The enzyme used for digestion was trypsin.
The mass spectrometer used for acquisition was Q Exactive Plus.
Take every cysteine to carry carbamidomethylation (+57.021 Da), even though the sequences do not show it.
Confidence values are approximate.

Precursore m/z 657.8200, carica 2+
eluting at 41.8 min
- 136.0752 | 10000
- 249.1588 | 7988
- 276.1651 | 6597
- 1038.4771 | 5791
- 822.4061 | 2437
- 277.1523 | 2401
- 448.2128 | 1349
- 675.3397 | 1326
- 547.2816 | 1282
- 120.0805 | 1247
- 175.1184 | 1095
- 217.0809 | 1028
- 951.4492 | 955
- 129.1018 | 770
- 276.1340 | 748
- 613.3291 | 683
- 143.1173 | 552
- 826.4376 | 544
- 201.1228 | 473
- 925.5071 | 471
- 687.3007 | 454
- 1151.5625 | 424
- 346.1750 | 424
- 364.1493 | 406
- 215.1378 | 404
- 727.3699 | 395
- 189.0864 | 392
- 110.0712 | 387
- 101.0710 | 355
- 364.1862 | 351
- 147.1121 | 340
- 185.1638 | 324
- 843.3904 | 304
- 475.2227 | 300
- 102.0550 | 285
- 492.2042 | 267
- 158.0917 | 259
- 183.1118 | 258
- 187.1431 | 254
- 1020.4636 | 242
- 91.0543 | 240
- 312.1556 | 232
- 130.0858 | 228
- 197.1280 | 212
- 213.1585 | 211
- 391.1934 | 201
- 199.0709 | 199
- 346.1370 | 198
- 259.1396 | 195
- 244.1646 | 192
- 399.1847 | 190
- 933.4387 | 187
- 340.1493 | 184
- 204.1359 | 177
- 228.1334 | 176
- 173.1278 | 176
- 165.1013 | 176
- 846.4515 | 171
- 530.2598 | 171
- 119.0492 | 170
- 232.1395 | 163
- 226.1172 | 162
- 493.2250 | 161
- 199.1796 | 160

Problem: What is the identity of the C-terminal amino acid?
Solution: The residue is arginine (R).

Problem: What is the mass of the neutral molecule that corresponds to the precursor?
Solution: Computed: 1313.625 Da. Method: (m/z − 1.00728) × 2.

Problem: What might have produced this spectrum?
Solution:
- YLSEFQVGDTR [0.99]

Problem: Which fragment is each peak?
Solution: 101.0710: immonium Q | 102.0550: immonium E | 120.0805: immonium F | 136.0752: immonium Y | 158.0917: y1-NH3 | 173.1278: internal LS-CO | 175.1184: y1 | 183.1118: internal LS-H2O | 189.0864: internal SE-CO | 199.0709: internal SE-H2O | 201.1228: internal LS | 217.0809: internal SE | 228.1334: internal QV | 249.1588: a2 | 259.1396: b2-H2O | 276.1340: internal FQ | 276.1651: y2 | 277.1523: b2 | 346.1370: internal SEF-H2O | 346.1750: b3-H2O | 364.1493: internal SEF | 364.1862: b3 | 391.1934: y3 | 448.2128: y4 | 492.2042: internal SEFQ | 493.2250: b4 | 530.2598: y5-NH3 | 547.2816: y5 | 675.3397: y6 | 822.4061: y7 | 933.4387: y8-H2O | 951.4492: y8 | 1020.4636: y9-H2O | 1038.4771: y9 | 1151.5625: y10

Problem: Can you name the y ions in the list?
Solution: y1, y2, y3, y4, y5, y6, y7, y8, y9 and y10.

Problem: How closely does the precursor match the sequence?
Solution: That is an error of +0.2 ppm, since the calculated m/z is 657.8199.